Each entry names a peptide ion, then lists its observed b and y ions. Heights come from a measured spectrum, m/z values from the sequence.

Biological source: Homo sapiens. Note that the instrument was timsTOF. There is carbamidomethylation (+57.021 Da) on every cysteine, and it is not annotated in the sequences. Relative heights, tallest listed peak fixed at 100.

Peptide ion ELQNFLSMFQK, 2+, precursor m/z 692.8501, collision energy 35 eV
275.171:43 <y2>
371.193:43 <b3>
422.240:17 <y3>
485.235:23 <b4>
553.280:50 <y4>
632.304:21 <b5>
640.312:100 <y5>
745.388:11 <b6>
753.396:83 <y6>
900.465:20 <y7>
1014.508:69 <y8>
1110.529:20 <b9>
1142.566:6 <y9>
1238.587:17 <b10>
1255.650:11 <y10>

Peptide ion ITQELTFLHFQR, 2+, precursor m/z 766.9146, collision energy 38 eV
450.246:88 <y3>
472.240:80 <b4>
587.305:76 <y4>
700.389:73 <y5>
847.457:36 <y6>
948.505:62 <y7>
1061.589:100 <y8>
1083.583:79 <b9>
1190.632:43 <y9>
1318.690:40 <y10>
1358.710:50 <b11>

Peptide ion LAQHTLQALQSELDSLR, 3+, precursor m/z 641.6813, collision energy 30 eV
288.203:53 <y2>
396.722:91 <b7 2+>
432.240:68 <b8 2+>
488.782:45 <b9 2+>
490.262:49 <y4>
552.812:29 <b10 2+>
603.346:65 <y5>
630.333:64 <y11 2+>
664.378:30 <b6>
732.389:22 <y6>
792.436:35 <b7>
819.421:95 <y7>
863.473:100 <b8>
905.476:57 <y16 2+>
947.479:44 <y8>
976.557:57 <b9>
1191.648:32 <b11>

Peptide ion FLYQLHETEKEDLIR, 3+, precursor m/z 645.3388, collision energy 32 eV
261.160:40 <b2>
387.229:49 <y6 2+>
401.287:67 <y3>
451.751:40 <y7 2+>
466.237:34 <b7 2+>
502.275:66 <y8 2+>
516.314:15 <y4>
552.282:34 <b4>
566.796:60 <y9 2+>
635.325:38 <y10 2+>
645.330:58 <b10 2+>
645.357:41 <y5>
665.366:29 <b5>
691.867:49 <y11 2+>
709.851:69 <b11 2+>
755.897:55 <y12 2+>
767.365:31 <b12 2+>
773.452:41 <y6>
837.428:100 <y13 2+>
893.970:49 <y14 2+>
902.494:48 <y7>
1003.542:47 <y8>
1161.557:33 <b9>
1269.643:24 <y10>

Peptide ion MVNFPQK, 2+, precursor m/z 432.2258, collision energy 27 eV
231.116:50 <b2>
345.159:19 <b3>
372.224:30 <y3>
519.293:24 <y4>
633.336:100 <y5>
717.339:12 <b6>
732.404:24 <y6>